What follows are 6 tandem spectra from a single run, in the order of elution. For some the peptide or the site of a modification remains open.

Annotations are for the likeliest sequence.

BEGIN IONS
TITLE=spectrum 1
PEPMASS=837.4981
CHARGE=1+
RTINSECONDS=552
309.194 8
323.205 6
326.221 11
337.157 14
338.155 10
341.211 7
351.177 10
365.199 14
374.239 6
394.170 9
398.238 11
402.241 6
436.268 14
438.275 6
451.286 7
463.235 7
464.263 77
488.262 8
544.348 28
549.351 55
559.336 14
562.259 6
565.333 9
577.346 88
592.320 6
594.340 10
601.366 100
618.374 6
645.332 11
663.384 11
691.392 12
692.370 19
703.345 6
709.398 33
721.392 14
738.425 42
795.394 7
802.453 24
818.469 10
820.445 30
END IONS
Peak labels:
| m/z | ion |
|---|---|
| 374.239 | y3+ +INK |
| 544.348 | y5+ +GL |
| 601.366 | y6+ +G |
| 738.425 | y7+ +H |
| 351.177 | b4+ |
| 464.263 | b5+ +L |
| 577.346 | b6+ +I |
| 691.392 | b7+ +N |
| 721.392 | y7-NH3+ |
| 559.336 | b6-H2O+ |
| 436.268 | a5+ |
| 549.351 | a6+ |
| 663.384 | a7+ |
| 365.199 | internal HGGL |
| 398.238 | internal GLIN |
Top candidate: VHGGLINK
Est. probability: 0.50
Other candidates: VHGGILNK [0.50]

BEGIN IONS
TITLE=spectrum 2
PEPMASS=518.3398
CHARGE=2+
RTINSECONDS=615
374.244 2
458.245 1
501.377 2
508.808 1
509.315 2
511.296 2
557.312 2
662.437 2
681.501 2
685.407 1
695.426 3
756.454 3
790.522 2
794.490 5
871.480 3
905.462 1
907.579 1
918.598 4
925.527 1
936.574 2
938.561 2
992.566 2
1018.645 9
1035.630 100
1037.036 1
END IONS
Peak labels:
| m/z | ion |
|---|---|
| 374.244 | y3+ +KQV |
| 511.296 | y4+ +H |
| 695.426 | y6+ +AL |
| 794.490 | y7+ +V |
| 907.579 | y8+ +L |
| 662.437 | b6+ |
| 790.522 | b7+ +K |
| 918.598 | b8+ +Q |
Top candidate: KLVALHKQV
Est. probability: 0.90
Molecular formula: C48H86N14O11; Mass error: +4.8 ppm; Bond coverage: 7 of 8; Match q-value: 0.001; Taxon: Homo sapiens; Order not fixed by the main ion series: A4-L5

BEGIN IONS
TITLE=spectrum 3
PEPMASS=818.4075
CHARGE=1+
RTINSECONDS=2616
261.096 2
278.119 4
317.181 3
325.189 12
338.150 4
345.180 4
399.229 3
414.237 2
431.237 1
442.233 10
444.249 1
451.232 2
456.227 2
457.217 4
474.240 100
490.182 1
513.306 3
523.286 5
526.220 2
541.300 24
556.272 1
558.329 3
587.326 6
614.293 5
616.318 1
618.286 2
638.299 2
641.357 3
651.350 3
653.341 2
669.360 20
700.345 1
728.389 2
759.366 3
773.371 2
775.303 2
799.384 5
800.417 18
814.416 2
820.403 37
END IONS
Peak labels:
| m/z | ion |
|---|---|
| 278.119 | y2+ +QM |
| 474.240 | y4+ +PV |
| 587.326 | y5+ +L |
| 345.180 | b4+ |
| 442.233 | b5+ +P |
| 541.300 | b6+ +V |
| 669.360 | b7+ +Q |
| 456.227 | y4-H2O+ |
| 457.217 | y4-NH3+ |
| 523.286 | b6-H2O+ |
| 651.350 | b7-H2O+ |
| 317.181 | a4+ |
| 414.237 | a5+ |
| 513.306 | a6+ |
| 641.357 | a7+ |
| 325.189 | internal PVQ |
Top candidate: SSGLPVQM
Est. probability: 0.95
Molecular formula: C34H59N9O12S; Mass error: -0.2 ppm; Bond coverage: 5 of 7; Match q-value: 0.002; Taxon: Homo sapiens; Order not fixed by the main ion series: S1-G3

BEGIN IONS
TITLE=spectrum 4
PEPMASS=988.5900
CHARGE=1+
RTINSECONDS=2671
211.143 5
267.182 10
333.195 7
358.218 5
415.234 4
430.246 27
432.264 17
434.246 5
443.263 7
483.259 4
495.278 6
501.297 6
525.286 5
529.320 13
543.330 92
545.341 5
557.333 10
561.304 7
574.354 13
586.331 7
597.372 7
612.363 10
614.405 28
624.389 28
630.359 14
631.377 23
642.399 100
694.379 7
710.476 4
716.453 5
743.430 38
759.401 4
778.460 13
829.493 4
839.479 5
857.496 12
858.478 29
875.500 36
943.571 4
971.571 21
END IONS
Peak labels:
| m/z | ion |
|---|---|
| 574.354 | y5+ |
| 631.377 | y6+ +G |
| 778.460 | y7+ +F |
| 875.500 | y8+ +P |
| 211.143 | b2+ +LP |
| 358.218 | b3+ +F |
| 415.234 | b4+ +G |
| 543.330 | b5+ +K |
| 642.399 | b6+ +V |
| 743.430 | b7+ +T |
| 857.496 | b8+ +N |
| 557.333 | y5-NH3+ |
| 858.478 | y8-NH3+ |
| 624.389 | b6-H2O+ |
| 839.479 | b8-H2O+ |
| 614.405 | a6+ |
| 829.493 | a8+ |
| 971.571 | p-NH3+ |
| 333.195 | internal FGK |
| 430.246 | internal PFGK |
| 432.264 | internal FGKV |
| 443.263 | internal KVTN |
| 529.320 | internal PFGKV |
| 630.359 | internal PFGKVT |
Top candidate: LPFGKVTNI
Est. probability: 0.50
Other candidates: LPFGKVTNL [0.50]

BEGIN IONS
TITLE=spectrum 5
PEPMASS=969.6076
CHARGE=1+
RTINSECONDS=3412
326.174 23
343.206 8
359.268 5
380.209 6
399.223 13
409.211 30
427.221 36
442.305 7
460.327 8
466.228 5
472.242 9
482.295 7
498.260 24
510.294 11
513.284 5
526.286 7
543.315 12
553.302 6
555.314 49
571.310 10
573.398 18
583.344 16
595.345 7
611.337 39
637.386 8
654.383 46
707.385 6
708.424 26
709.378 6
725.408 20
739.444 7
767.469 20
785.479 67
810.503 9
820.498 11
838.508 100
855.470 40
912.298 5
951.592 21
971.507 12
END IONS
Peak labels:
| m/z | ion |
|---|---|
| 359.268 | y3+ +KVI |
| 573.398 | y5+ +LT |
| 785.479 | y7+ +PD |
| 510.294 | b5+ |
| 611.337 | b6+ +T |
| 739.444 | b7+ +K |
| 838.508 | b8+ +V |
| 442.305 | y4-H2O+ |
| 767.469 | y7-H2O+ |
| 820.498 | b8-H2O+ |
| 482.295 | a5+ |
| 583.344 | a6+ |
| 810.503 | a8+ |
| 951.592 | p-H2O+ |
| 326.174 | internal LPD |
| 427.221 | internal PDLT |
| 555.314 | internal PDLTK |
| 654.383 | internal PDLTKV |
Top candidate: ALPDLTKVI
Est. probability: 0.99
Molecular formula: C45H80N10O13; Mass error: +10.0 ppm; Bond coverage: 6 of 8; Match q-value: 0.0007; Taxon: Homo sapiens; Order not fixed by the main ion series: A1-L2, P3-D4

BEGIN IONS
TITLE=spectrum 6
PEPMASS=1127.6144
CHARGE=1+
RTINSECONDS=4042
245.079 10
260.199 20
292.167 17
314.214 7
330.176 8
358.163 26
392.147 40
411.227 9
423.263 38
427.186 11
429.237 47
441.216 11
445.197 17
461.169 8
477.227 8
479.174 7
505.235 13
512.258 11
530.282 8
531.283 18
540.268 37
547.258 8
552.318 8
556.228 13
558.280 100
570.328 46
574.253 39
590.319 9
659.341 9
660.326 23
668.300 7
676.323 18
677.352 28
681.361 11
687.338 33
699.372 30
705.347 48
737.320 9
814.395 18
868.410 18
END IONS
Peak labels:
| m/z | ion |
|---|---|
| 260.199 | y2+ +KL |
| 423.263 | y3+ +Y |
| 570.328 | y4+ +F |
| 699.372 | y5+ +E |
| 814.395 | y6+ +D |
| 314.214 | b3+ +SLL |
| 429.237 | b4+ +D |
| 558.280 | b5+ +E |
| 705.347 | b6+ +F |
| 868.410 | b7+ +Y |
| 552.318 | y4-H2O+ |
| 681.361 | y5-H2O+ |
| 411.227 | b4-H2O+ |
| 540.268 | b5-H2O+ |
| 687.338 | b6-H2O+ |
| 530.282 | a5+ |
| 677.352 | a6+ |
| 245.079 | internal DE |
| 292.167 | internal YK |
| 358.163 | internal LDE |
| 392.147 | internal DEF |
| 505.235 | internal LDEF |
Top candidate: SLLDEFYKL
Est. probability: 0.99
Molecular formula: C54H82N10O16; Mass error: +14.3 ppm; Bond coverage: 5 of 8; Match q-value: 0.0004; Taxon: Homo sapiens; Order not fixed by the main ion series: S1-L3, K8-L9

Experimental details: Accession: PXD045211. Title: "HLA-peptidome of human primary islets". Material from Homo sapiens was analysed. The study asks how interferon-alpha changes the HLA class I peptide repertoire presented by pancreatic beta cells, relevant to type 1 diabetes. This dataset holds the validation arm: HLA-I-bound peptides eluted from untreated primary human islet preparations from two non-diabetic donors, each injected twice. Sample conditions: material: pancreatic islets; clinical group: non-diabetic donor; treatment: none (untreated); extract: HLA class I-bound peptides (W6/32 immunoprecipitation). The spectra come from peptides that were not subjected to protease digestion. The instrument was timsTOF SCP.